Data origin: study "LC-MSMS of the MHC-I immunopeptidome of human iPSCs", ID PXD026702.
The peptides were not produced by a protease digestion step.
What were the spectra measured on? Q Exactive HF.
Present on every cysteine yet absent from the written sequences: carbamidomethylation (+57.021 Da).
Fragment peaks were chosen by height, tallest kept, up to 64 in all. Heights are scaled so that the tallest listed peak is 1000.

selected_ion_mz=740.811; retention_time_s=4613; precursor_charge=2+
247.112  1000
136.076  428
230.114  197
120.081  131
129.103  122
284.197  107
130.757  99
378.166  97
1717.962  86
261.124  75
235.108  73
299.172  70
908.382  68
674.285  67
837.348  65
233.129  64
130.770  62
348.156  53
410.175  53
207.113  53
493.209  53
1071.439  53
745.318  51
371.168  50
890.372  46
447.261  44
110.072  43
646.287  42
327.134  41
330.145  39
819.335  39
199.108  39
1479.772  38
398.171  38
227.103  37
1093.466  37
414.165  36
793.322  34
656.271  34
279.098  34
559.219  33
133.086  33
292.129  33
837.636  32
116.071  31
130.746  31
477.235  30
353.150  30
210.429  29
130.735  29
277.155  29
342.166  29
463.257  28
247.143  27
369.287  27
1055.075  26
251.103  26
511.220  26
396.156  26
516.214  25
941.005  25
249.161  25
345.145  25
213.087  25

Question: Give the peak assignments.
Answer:
- y2, 247.112
- imm Y, 136.076
- YP internal, 261.124
- b2, 235.108
- b7, 908.382
- PYSYY internal, 674.285
- PYSYYY internal, 837.348
- YP-CO internal, 233.129
- PYS internal, 348.156
- y3, 410.175
- a2, 207.113
- b8, 1071.439
- b6, 745.318
- b7-H2O, 890.372
- YY internal, 327.134
- PYS-H2O internal, 330.145
- b3, 398.171
- YSY internal, 414.165
- YS internal, 251.103
- YPYS internal, 511.220
- YSY-H2O internal, 396.156

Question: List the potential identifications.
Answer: YAYPYSYYYPM
Match confidence: firm, 99%

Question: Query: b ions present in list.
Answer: b2, b3, b6, b7 and b8.

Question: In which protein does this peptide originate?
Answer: Leukocyte receptor cluster member 8 (LENG8, Q96PV6), residues 95 to 105.

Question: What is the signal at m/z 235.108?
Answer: Ion: b2. m/z: 235.108. Corresponds to the first 2 residues (YA), charge 1+.